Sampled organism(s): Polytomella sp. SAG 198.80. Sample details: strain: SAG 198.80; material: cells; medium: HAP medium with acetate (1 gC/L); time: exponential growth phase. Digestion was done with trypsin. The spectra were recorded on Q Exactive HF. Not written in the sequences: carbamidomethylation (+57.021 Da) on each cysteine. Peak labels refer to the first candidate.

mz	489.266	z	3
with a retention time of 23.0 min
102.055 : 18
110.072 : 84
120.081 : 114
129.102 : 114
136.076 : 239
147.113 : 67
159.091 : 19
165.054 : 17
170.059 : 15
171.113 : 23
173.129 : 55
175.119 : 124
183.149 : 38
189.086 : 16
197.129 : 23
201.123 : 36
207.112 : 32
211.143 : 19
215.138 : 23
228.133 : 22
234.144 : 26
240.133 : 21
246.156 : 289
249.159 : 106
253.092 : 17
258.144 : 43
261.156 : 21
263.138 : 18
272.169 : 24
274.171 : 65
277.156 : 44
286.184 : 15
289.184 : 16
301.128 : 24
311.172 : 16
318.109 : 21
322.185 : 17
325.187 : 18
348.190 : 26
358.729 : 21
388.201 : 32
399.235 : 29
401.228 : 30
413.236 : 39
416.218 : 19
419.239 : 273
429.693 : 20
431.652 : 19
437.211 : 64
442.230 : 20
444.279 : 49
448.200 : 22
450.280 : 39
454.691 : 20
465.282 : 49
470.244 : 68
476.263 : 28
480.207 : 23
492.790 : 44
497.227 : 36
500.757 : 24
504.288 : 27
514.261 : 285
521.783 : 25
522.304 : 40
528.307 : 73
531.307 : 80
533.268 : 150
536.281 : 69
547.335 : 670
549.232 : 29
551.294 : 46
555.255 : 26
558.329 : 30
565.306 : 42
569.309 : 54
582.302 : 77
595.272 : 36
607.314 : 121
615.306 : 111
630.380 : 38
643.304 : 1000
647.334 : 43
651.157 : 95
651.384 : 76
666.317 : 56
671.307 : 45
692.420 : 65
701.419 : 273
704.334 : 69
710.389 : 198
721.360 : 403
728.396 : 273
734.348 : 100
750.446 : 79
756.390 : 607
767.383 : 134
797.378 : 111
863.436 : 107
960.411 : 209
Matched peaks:
  147.113 y1
  450.280 y3
  547.335 y4
  274.171 y4++
  399.235 b3
  514.261 b4
  643.304 b5
  756.390 b6
  129.102 y1-H2O
  286.184 y2-NH3
  615.306 a5
  728.396 a6
  401.228 internal PFR
  102.055 E immonium
  120.081 F immonium
  136.076 Y immonium
Best candidate: RLEDELYPFRK
Conf.: 0.99
Theoretical neutral mass: 1464.7725 Da
Share of listed intensity explained: 41%
Bonds covered: 7 of 10
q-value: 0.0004
Order taken from the database: R1-E3, F9-R10
Probably mixed in: YLAVIEAAK (2+, m/z 489.29): b2 277.156, y3 289.184, b3 348.190, y6 630.380, y7 701.419